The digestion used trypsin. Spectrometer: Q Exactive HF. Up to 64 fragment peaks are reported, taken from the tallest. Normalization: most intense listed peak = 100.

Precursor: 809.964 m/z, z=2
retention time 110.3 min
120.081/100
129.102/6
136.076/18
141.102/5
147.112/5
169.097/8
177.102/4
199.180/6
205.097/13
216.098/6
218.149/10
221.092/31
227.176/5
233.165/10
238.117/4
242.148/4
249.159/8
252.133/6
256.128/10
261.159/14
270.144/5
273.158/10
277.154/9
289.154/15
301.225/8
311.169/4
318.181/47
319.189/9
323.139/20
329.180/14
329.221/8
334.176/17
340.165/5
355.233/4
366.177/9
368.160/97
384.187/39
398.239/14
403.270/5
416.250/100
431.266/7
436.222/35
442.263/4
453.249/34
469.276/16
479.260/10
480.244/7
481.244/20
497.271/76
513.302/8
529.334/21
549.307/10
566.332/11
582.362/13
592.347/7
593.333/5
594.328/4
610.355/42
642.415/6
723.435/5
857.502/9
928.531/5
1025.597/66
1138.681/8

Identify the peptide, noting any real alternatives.
YGFLLPASQIIPTAK
Estimated confidence: 0.99
Alternative assignments: -

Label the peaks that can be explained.
y4 416.250
Imm-F 120.081
b3 368.160
int PASQI 497.271
y10 1025.597
int GFL 318.181
int PASQII 610.355
int PASQ 384.187
a4 453.249
b2 221.092
y5 529.334
b4 481.244
Imm-Y 136.076
int SQI 329.180
y4-H2O 398.239
int FL 261.159
int GF 205.097
a5 566.332
y2 218.149
int FL-CO 233.165
int PAS 256.128
y8 857.502
y11 1138.681
int PA 169.097
y10^2 513.302
int GFLL 431.266
int SQ 216.098
y6 642.415
int PTA-H2O 252.133
y1-H2O 129.102
int LL-CO 199.180
int PA-CO 141.102
int LL 227.176
a3 340.165
y1 147.112
int PTA 270.144
int QI 242.148
int SQI-H2O 311.169
b5 594.328
int PAS-H2O 238.117
int QII 355.233
int GF-CO 177.102
int SQII 442.263